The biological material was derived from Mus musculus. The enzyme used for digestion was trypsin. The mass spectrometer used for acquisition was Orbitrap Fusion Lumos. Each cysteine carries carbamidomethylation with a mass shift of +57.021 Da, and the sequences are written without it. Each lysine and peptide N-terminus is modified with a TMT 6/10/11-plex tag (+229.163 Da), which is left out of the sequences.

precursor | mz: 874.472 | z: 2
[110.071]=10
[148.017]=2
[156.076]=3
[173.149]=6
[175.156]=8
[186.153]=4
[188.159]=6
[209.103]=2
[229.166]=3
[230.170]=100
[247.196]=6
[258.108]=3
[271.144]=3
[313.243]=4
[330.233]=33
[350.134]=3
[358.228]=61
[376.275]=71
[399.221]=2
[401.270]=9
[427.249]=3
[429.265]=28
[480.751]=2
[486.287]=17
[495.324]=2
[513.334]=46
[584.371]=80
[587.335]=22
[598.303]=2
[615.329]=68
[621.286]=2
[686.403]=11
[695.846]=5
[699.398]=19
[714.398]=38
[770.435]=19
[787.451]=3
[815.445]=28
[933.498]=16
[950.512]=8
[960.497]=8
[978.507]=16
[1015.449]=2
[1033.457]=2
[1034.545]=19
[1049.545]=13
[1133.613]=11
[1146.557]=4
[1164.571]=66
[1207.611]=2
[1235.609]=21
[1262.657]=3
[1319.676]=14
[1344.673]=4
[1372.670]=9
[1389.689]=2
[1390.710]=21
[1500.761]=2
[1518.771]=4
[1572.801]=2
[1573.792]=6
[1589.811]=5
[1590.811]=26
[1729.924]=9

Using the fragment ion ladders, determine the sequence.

Neutral mass 1746.929 Da (precursor m/z 874.472, 2+).

With water plus a proton (19.018) as the starting point, the y ladder from the C-terminus reads:
y1 376.275: +357.257 = K(+229.16)
y2 513.334: +137.059 = H
y3 584.371: +71.037 = A
y4 699.398: +115.027 = D
y5 770.435: +71.037 = A
y6 933.498: +163.063 = Y
y7 1034.545: +101.047 = T
y8 1133.613: +99.068 = V
y9 1262.657: +129.044 = E
y10 1319.676: +57.019 = G
y11 1390.710: +71.034 = A
The whole peptide (MH+) lies 357.23 above the last y ion, matching Q with the terminal +229.16

b series, read from the N-terminus, beginning at a proton (1.007):
b1 358.228: +357.221 = Q with the terminal +229.16
b2 429.265: +71.037 = A
b3 486.287: +57.022 = G
b4 615.329: +129.042 = E
b5 714.398: +99.069 = V
b6 815.445: +101.047 = T
b7 978.507: +163.062 = Y
b8 1049.545: +71.038 = A
b9 1164.571: +115.026 = D
b10 1235.609: +71.038 = A
b11 1372.670: +137.061 = H
Step from the last b ion to MH+ less water: 357.26 = K(+229.16)

QAGEVTYADAHK is the matched peptide, and its calculated mass is 1746.931 Da.

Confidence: 99%
Ion assignments:
mz,ion
376.275,y_1 +K
513.334,y_2 +H
584.371,y_3 +A
699.398,y_4 +D
770.435,y_5 +A
933.498,y_6 +Y
1034.545,y_7 +T
1133.613,y_8 +V
1262.657,y_9 +E
1319.676,y_10 +G
1390.710,y_11 +A
358.228,b_1 +Q
429.265,b_2 +A
486.287,b_3 +G
615.329,b_4 +E
714.398,b_5 +V
815.445,b_6 +T
978.507,b_7 +Y
1049.545,b_8 +A
1164.571,b_9 +D
1235.609,b_10 +A
1372.670,b_11 +H
495.324,y_2-H2O
598.303,b_4-NH3
960.497,b_7-H2O
1146.557,b_9-H2O
330.233,a_1
401.270,a_2
587.335,a_4
686.403,a_5
787.451,a_6
950.512,a_7
1207.611,a_10
1344.673,a_11
209.103,internal-AH
258.108,internal-AGE
350.134,internal-YAD
110.071,immonium H
230.170,whole tag